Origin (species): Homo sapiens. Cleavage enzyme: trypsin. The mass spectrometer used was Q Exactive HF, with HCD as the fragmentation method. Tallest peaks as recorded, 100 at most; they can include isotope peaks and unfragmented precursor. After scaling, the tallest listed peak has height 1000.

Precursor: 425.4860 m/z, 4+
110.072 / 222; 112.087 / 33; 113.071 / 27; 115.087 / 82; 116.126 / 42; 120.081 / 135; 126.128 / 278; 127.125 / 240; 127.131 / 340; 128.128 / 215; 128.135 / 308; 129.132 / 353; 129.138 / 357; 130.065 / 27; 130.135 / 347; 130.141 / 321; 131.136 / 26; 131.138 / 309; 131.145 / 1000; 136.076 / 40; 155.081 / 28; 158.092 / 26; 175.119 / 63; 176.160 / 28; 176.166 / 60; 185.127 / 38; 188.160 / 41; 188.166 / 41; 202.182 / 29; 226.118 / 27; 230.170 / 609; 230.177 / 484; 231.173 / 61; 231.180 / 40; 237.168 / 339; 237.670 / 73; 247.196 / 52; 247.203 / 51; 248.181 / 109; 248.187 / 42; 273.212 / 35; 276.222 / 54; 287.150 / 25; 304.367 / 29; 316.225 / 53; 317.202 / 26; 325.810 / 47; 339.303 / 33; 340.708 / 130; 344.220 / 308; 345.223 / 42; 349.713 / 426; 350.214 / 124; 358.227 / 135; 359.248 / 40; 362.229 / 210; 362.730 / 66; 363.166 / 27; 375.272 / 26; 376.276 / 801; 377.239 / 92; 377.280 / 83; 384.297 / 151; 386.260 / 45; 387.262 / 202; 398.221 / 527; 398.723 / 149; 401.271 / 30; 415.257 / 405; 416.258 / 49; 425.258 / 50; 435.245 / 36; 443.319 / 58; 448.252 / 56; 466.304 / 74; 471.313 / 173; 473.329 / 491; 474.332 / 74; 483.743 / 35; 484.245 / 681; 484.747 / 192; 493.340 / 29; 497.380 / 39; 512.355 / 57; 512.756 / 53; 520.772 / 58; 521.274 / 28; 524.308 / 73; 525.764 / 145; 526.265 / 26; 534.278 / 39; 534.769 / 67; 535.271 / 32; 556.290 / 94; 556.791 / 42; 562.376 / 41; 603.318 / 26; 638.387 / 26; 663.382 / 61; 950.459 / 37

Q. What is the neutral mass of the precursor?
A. 1697.915 Da. Working: subtract the proton mass 1.00728 from the m/z, then multiply by 4.

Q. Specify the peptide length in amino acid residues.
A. 11 residues in total.

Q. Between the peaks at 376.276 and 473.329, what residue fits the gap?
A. A residue mass of 97.053, that of proline (P), matches the observed gap of 97.053.

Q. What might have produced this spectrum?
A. (+229.16)-FFRN(+0.98)GDTASPK(+229.16) [99%]

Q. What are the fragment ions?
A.
- 376.276: y1
- 473.329: y2
- 237.168: y2(2+)
- 377.239: b1
- 524.308: b2
- 340.708: b3(2+)
- 398.221: b4(2+)
- 484.245: b6(2+)
- 534.769: b7(2+)
- 359.248: y1-17
- 663.382: b3-17
- 950.459: b6-17
- 525.764: b7-18(2+)
- 112.087: imm R-17
- 120.081: imm F
- 230.170: cleaved tag
- 126.128: reporter
- 127.125: reporter
- 127.131: reporter
- 128.128: reporter
- 128.135: reporter
- 129.132: reporter
- 129.138: reporter
- 130.135: reporter
- 130.141: reporter
- 131.136: reporter
- 131.138: reporter
- 131.145: reporter
- 231.173: cleaved tag isotope
- 237.670: y2(2+) isotope
- 377.280: y1 isotope
- 398.723: b4(2+) isotope
- 474.332: y2 isotope
- 484.747: b6(2+) isotope
- 526.265: b7-18(2+) isotope
- 535.271: b7(2+) isotope